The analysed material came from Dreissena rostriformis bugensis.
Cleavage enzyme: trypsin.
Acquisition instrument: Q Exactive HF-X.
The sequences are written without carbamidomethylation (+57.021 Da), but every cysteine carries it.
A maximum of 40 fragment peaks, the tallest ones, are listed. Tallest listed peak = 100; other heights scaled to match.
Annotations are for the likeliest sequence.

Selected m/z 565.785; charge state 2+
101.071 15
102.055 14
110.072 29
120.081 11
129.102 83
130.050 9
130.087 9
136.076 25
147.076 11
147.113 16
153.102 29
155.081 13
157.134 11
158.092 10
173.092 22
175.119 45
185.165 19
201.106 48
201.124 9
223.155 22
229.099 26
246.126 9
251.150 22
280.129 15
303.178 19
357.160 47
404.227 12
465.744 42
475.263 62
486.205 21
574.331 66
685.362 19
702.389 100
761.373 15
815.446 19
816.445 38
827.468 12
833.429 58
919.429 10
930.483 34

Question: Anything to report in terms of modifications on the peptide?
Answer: No, nothing to report.

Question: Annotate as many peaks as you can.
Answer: y1 = 175.119 | y3 = 404.227 | y4 = 475.263 | y5 = 574.331 | y6 = 702.389 | y7 = 833.429 | y8 = 930.483 | y8^2 = 465.744 | y1-17 = 158.092 | y6-17 = 685.362 | b3-18 = 280.129 | a1 = 102.055 | a2 = 173.092 | int. PM-28 = 201.106 | int. PM = 229.099 | int. PMQ = 357.160 | imm Q = 101.071

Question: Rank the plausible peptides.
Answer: EAPMQVAQTR [99%]

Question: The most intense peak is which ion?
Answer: The signal at m/z 702.389 corresponds to y6, namely the last 6 residues (QVAQTR), charge 1+.